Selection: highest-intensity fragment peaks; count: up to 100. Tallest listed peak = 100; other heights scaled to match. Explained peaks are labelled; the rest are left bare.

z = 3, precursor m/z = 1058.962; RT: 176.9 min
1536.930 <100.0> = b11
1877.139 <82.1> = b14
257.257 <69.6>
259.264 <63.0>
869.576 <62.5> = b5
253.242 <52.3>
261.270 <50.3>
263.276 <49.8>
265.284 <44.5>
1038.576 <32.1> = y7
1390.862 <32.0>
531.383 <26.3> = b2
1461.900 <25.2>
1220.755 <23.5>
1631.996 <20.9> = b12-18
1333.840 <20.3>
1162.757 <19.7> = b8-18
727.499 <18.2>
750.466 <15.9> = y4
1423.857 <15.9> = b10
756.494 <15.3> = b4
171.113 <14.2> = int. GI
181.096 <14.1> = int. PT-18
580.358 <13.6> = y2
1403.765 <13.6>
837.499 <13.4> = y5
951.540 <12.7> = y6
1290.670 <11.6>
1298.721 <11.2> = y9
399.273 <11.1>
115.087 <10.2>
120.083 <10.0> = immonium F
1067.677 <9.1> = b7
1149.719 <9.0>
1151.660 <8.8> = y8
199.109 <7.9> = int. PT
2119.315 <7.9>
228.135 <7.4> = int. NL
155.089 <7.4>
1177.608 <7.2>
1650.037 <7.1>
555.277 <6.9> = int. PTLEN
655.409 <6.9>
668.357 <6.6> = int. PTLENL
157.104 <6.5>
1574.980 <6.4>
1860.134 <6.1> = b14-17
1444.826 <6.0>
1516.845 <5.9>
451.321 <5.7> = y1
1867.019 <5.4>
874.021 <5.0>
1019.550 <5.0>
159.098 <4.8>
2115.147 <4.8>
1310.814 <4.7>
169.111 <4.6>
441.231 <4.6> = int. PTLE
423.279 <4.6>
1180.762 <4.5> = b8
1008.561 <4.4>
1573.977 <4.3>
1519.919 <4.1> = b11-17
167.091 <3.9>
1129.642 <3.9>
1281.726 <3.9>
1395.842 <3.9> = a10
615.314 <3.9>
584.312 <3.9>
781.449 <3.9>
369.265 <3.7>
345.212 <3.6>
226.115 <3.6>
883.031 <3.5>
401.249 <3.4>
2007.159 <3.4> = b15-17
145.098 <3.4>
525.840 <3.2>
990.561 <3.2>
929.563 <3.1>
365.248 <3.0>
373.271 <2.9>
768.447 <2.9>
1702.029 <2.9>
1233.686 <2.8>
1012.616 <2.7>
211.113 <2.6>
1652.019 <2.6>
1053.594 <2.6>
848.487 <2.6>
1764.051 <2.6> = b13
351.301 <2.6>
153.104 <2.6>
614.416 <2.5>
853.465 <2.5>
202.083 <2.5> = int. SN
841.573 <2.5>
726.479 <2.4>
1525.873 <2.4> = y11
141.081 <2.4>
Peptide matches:
* [TMTpro]-LIPQLPTLENLLNIFISNSGIEK[TMTpro] - 99%
PTMs: a TMTpro tag on the N-terminus and a TMTpro tag on K23
Calculated mass: 3173.8561 Da
Cleavages seen: 17 of 22
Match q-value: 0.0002
Measured neutral mass: 3173.864 Da

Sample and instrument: The sample comes from Cricetulus griseus. The peptides result from digestion with trypsin. MS instrument: timsTOF Pro.